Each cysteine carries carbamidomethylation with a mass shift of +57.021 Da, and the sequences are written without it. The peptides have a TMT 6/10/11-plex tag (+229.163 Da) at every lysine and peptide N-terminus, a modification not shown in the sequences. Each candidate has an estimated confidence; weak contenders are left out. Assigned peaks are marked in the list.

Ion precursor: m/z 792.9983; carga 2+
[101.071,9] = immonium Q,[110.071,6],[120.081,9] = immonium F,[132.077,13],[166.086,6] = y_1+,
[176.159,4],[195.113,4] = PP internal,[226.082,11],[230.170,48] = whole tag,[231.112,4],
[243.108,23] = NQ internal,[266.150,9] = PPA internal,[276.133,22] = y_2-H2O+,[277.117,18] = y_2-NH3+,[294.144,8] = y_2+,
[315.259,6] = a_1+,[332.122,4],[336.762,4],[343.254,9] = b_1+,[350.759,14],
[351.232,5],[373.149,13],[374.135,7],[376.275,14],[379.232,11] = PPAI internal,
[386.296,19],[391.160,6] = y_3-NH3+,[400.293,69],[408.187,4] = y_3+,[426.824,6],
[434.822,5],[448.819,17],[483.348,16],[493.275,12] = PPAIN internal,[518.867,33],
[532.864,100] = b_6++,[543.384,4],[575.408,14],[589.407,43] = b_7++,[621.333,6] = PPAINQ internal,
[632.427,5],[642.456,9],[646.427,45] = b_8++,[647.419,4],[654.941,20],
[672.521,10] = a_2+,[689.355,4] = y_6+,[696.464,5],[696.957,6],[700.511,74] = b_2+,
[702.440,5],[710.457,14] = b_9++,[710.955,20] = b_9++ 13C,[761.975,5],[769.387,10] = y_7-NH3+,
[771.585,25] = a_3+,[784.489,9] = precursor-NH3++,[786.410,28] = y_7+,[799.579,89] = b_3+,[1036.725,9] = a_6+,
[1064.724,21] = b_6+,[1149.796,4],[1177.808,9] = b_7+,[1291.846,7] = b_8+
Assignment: LKVPPAINQF
Confidence in the match: 0.99
Modifications: only the fixed ones | Molecular formula: C70[13C]8H127N15[15N]2O17 | Explained intensity: 68% | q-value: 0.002 | Species: Gallus gallus | Observed mass: 1583.982 Da | Order not fixed by the main ion series: P5-A6

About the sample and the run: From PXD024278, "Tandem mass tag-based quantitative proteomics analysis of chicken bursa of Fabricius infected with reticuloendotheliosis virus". Sample organism: Gallus gallus. Experimental condition: strain: specific-pathogen-free chicken; material: bursa of Fabricius; fraction: 5. Protease used: trypsin. These are HCD spectra acquired on Q Exactive Plus.